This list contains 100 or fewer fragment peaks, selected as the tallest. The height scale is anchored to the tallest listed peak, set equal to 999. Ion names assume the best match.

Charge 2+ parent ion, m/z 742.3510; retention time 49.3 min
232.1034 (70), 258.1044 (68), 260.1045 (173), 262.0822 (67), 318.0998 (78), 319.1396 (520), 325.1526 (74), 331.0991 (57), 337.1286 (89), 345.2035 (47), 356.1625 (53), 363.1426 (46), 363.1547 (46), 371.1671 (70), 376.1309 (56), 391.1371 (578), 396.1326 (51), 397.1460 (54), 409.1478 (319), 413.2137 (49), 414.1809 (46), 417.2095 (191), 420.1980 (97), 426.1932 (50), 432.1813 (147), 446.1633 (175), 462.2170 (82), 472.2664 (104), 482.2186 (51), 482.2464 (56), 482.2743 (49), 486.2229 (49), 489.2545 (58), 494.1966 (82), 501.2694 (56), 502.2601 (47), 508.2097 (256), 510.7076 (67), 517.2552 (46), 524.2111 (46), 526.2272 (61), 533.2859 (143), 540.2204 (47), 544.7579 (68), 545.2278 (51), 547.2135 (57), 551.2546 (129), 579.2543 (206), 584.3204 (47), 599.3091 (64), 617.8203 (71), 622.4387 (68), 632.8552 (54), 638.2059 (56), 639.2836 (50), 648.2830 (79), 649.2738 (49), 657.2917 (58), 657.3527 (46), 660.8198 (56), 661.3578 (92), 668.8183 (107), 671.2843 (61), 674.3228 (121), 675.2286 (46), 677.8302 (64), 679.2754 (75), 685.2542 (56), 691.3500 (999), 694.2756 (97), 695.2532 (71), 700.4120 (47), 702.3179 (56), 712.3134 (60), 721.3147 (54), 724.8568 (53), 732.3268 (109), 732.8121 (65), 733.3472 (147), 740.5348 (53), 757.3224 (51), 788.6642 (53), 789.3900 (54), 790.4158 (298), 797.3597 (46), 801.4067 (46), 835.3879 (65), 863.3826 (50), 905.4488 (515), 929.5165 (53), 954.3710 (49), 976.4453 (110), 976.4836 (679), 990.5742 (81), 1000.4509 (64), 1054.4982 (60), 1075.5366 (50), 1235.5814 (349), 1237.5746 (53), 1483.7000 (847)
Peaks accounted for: 420.1980 y(3)+ +MNR, 533.2859 y(4)+ +I, 691.3500 y(6)+ +GT, 790.4158 y(7)+ +V, 905.4488 y(8)+ +D, 976.4836 y(9)+ +A, 1075.5366 y(10)+ +V, 1235.5814 y(11)+ +C(+57.02), 668.8183 y(12)++ +T, 409.1478 b(3)+ +FTC(+57.02), 508.2097 b(4)+ +V, 579.2543 b(5)+ +A, 694.2756 b(6)+ +D, 674.3228 y(6)-NH3+, 391.1371 b(3)-H2O+, 733.3472 prec-H2O++, 1483.7000 prec+, 446.1633 C(+57.02)VAD internal
Assignment: FTC(+57.02)VADVGTIMNR, confident, 99%
Monoisotopic mass: 1482.6959 Da
Explained intensity: 51%
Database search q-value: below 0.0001
Precursor neutral mass: 1482.687 Da

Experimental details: Proteins were digested with trypsin.